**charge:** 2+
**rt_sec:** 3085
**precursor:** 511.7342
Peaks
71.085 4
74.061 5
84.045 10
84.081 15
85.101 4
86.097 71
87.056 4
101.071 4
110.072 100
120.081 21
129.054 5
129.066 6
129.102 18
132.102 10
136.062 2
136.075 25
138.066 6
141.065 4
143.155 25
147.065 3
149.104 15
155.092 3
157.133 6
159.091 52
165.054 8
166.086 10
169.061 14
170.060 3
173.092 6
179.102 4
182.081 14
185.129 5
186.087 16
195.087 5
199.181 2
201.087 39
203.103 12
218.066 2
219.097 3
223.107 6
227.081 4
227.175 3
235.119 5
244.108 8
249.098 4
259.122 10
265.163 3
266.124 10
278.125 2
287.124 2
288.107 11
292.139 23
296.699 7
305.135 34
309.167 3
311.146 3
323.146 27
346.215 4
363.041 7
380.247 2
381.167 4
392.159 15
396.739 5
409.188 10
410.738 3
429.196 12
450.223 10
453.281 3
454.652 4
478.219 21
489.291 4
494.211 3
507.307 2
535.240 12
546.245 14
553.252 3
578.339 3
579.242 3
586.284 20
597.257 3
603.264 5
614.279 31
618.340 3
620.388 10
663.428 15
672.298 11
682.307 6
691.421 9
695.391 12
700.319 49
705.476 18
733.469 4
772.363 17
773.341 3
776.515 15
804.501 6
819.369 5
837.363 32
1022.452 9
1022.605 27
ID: GQHPGHWGF
Estimated probability: 99%
Alternative assignments: -
Mods: none
Chemical formula: C48H59N15O11
Matched intensity: 43%
Bonds covered: 7 of 8
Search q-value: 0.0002
Protein's organism: Homo sapiens
Neutral mass: 1021.454 Da
Residues whose order the peaks leave open: G1-Q2
Fragment assignments: H immonium at 110.072 | W immonium at 159.091 | y6 at 700.319 | b3-H2O at 305.135 | b6 at 614.279 | b3 at 323.146 | int. HPG at 292.139 | int. PGHW at 478.219 | F immonium at 120.081 | a6 at 586.284 | b2 at 186.087 | b2-NH3 at 169.061 | y4 at 546.245 | int. PGHWG at 535.240 | b8 2+ at 429.196 | y3 at 409.188 | Q-NH3 immonium at 84.045 | y1 at 166.086 | precursor at 1022.452 | y2 at 223.107 | y5 at 603.264 | int. GHW at 381.167 | Q immonium at 101.071 | b6-NH3 at 597.257

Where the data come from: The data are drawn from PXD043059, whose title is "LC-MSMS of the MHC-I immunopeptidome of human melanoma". The analysed material came from Homo sapiens. Experimental condition: extract: MHC class I immunoprecipitated peptides. Was there a digestion step? No, the peptides were measured without protease treatment. Spectra were acquired on orbitrap.